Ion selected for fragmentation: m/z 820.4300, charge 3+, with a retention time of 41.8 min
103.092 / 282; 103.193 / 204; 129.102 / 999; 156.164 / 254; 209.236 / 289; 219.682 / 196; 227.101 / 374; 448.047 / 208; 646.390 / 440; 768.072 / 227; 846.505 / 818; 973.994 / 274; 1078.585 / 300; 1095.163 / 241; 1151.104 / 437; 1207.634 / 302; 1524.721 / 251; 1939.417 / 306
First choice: GTPEKANEPVKTETMTVSSLAIR (prob. 60%)
Observed mass: 2458.268 Da
Peaks accounted for:
y6	646.390
y8	846.505
y10	1078.585
y21++	1151.104
y11	1207.634

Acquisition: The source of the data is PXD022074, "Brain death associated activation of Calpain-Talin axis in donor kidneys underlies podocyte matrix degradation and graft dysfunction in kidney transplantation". The material is from Homo sapiens. Sample conditions: run type: fraction series; material: kidney cortex biopsy, pooled; fraction: gel slice 09. Cleavage enzyme: trypsin. Measurements were performed with Q Exactive HF as the instrument.